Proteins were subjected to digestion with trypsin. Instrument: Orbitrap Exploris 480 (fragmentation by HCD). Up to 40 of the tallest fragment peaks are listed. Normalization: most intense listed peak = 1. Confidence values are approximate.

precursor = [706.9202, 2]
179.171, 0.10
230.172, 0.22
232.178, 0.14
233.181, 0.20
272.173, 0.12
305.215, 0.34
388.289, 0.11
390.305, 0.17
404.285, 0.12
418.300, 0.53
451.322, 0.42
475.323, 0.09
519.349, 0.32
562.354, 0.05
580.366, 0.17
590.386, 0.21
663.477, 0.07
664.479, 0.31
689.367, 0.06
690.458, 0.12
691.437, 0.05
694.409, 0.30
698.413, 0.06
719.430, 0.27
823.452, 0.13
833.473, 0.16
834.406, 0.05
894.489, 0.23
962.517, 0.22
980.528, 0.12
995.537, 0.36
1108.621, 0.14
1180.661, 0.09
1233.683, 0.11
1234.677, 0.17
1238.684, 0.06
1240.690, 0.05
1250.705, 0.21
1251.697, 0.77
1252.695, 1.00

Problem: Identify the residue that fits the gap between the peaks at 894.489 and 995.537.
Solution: Observed 101.048, residue mass 101.048, matched to threonine (T).

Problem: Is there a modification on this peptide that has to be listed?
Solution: Yes, modified as follows: a TMTpro tag on the N-terminus and a TMTpro tag on K7.

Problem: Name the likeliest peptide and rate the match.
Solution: [+304.2071]-LTAENEK[+304.2071]
Estimated confidence: near certain
Other possibilities: n/a

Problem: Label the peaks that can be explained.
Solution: 418.300 [b_1], 451.322 [y_1], 995.537 [y_6], 305.215 [cleaved tag], 519.349 [b_2], 694.409 [y_3], 719.430 [b_4], 894.489 [y_5], 962.517 [b_6], 590.386 [b_3], 580.366 [y_2], 390.305 [a_1], 833.473 [b_5], 823.452 [y_4], 691.437 [a_4], 562.354 [y_2-H2O]

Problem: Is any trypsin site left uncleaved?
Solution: No site was missed.

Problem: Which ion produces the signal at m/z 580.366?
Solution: That peak, m/z 580.366, is y_2: the last 2 residues (EK), charge 1+.

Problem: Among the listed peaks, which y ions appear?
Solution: y1, y2, y3, y4, y5 and y6.

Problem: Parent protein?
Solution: Cytospin-B (Specc1, Q5SXY1), residues 407 to 413 (shared; other genes: 1).